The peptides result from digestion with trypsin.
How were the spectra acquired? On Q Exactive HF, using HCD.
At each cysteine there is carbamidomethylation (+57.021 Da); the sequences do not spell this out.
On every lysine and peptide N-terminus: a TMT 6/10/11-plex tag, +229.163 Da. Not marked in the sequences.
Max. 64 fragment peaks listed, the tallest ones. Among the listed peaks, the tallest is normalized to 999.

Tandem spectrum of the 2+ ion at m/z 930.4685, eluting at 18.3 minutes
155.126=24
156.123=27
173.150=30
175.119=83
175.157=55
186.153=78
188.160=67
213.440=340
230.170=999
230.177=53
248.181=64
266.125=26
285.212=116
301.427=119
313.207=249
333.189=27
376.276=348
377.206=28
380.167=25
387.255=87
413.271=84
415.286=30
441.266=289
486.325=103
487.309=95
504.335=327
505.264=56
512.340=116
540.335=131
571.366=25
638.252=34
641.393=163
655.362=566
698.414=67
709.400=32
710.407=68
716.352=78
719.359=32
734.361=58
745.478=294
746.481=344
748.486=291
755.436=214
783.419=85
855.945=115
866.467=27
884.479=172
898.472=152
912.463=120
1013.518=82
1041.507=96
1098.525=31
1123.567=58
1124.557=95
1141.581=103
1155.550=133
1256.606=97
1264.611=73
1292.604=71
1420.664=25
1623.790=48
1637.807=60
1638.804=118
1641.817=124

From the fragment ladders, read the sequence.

Precursor: m/z 930.4685; charge: 2+; neutral mass: 1858.922 Da.

y ions in order from the C-terminus, measured from water plus a proton (19.018):
y1 376.276: +357.258 = K(+229.16)
y2 504.335: +128.059 = Q
y3 641.393: +137.058 = H
y4 698.414: +57.021 = G
y5 755.436: +57.022 = G
y6 884.479: +129.043 = E
y7 1013.518: +129.039 = E
y8 1141.581: +128.063 = Q
y9 1256.606: +115.025 = D
Spacing between the final y ion and MH+: 603.32 = a gap, not read here

b ladder, starting at 1.007 for a proton, read from the N-terminus:
b1 377.206: +376.199 = M(+15.99) with the terminal +229.16
b2 505.264: +128.058 = Q
b4 719.359: +214.095 = a gap that could be D + V

From b 505.264, y 1256.606 and the neutral mass: 99.07 = V

For the matched peptide, M[+15.9949]QVDQEEGGHQK, the calculated mass is 1858.925 Da.

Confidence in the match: 0.99
Peak identities:
ion	m/z
cleaved tag	230.17
y1	376.28
b1	377.21
int. GGHQ	380.17
b2-64	441.27
y2-18	486.33
y2-17	487.31
y2	504.34
b2	505.26
b3-64	540.34
y3	641.39
b4-64	655.36
y4	698.41
b4	719.36
y5	755.44
b5-64	783.42
y6-18	866.47
y6	884.48
precursor-64^2+	898.47
b6-64	912.46
y7	1013.52
b7-64	1041.51
b8-64	1098.53
y8-18	1123.57
y8-17	1124.56
y8	1141.58
b9-64	1155.55
y9	1256.61
b10-64	1292.60
b11-64	1420.66